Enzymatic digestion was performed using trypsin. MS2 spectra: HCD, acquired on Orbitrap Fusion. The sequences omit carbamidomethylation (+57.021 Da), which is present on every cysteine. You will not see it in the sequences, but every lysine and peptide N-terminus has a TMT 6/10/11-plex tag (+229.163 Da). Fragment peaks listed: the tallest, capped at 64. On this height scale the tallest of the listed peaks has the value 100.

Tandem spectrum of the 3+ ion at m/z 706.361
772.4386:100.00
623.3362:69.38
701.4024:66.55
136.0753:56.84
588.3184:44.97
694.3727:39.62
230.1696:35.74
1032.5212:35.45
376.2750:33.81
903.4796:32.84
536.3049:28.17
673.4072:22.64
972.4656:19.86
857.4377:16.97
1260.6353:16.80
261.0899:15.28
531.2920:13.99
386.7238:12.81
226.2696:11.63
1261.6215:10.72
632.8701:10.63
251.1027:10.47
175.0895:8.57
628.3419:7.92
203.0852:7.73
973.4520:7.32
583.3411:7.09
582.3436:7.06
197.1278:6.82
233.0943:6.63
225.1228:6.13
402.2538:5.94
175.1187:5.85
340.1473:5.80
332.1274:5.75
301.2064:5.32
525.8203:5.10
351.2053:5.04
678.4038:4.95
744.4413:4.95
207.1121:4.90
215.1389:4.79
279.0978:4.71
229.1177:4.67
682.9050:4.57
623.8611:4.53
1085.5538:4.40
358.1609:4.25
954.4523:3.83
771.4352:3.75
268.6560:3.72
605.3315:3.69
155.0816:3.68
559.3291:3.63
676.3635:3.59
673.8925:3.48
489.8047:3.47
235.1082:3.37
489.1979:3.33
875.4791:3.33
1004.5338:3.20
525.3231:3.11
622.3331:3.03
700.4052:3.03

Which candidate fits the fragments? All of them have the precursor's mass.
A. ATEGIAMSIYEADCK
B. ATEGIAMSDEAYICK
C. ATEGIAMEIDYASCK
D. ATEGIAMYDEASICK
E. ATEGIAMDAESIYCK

Best fit: C
b and y ion matches: 10 for A, 10 for B, 17 for C, 10 for D and 10 for E.

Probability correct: 99%
Peak annotations:
mz,ion
376.2750,y1+
536.3049,y2+
268.6560,y2++
623.3362,y3+
694.3727,y4+
857.4377,y5+
972.4656,y6+
1085.5538,y7+
301.2064,b1+
402.2538,b2+
531.2920,b3+
588.3184,b4+
701.4024,b5+
772.4386,b6+
903.4796,b7+
1032.5212,b8+
1260.6353,b10+
605.3315,y3-H2O+
676.3635,y4-H2O+
954.4523,y6-H2O+
673.4072,a5+
744.4413,a6+
875.4791,a7+
175.0895,internal-AM-CO
203.0852,internal-AM
207.1121,internal-YA-CO
229.1177,internal-ID
233.0943,internal-ME-CO
235.1082,internal-YA
251.1027,internal-DY-CO
261.0899,internal-ME
279.0978,internal-DY
332.1274,internal-AME
340.1473,internal-EID-H2O
358.1609,internal-EID
489.1979,internal-MEID
136.0753,Y immonium
230.1696,cleaved tag